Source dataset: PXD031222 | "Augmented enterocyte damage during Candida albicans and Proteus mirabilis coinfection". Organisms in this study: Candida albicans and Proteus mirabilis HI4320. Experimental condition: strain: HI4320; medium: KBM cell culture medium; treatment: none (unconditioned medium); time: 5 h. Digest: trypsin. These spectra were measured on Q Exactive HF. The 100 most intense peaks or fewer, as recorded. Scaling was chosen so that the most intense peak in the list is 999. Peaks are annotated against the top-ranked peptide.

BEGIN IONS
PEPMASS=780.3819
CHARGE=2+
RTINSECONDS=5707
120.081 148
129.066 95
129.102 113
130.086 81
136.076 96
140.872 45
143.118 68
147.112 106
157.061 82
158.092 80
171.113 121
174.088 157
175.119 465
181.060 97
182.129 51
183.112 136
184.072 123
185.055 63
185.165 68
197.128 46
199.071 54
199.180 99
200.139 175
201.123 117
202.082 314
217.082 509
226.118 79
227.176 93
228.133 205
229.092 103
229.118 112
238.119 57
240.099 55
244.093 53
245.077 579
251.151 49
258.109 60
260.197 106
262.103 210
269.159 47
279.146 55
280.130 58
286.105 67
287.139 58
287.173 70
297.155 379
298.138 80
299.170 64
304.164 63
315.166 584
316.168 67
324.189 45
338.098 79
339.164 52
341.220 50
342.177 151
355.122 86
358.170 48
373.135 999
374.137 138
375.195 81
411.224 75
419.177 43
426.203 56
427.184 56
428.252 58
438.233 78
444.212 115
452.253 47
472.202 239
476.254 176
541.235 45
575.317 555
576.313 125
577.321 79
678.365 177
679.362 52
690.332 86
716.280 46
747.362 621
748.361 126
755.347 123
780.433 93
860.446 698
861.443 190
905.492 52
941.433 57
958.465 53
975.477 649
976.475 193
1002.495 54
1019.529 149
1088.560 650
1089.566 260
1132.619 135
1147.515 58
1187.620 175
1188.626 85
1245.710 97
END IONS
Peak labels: y1 = 175.119, y2 = 304.164, y3 = 375.195, y4 = 476.254, y5 = 575.317, y6 = 690.332, y7 = 747.362, y8 = 860.446, y9 = 975.477, y10 = 1088.560, y11 = 1187.620, b2 = 245.077, b3 = 373.135, b4 = 472.202, y1-NH3 = 158.092, y2-NH3 = 287.139, y3-NH3 = 358.170, y9-NH3 = 958.465, b3-H2O = 355.122, a2 = 217.082, a4 = 444.212, IG-CO internal = 143.118, IG internal = 171.113, VT-H2O internal = 183.112, QV-CO internal = 200.139, VT internal = 201.123, QV internal = 228.133, LD internal = 229.118, EQ-H2O internal = 240.099, EQ internal = 258.109, QVL internal = 341.220, b3 isotope = 374.137, y7 isotope = 748.361, y8 isotope = 861.443, y9 isotope = 976.475, y10 isotope = 1089.566, y11 isotope = 1188.626
Candidate sequences:
1. DEQVLDIGDVTAER, 0.99
Bond coverage: 12 of 13 | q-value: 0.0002 | Protein match: Phosphoglycerate kinase (pgk, B4EUH8) | Species: Proteus mirabilis | Cleavage: one end was not made by the enzyme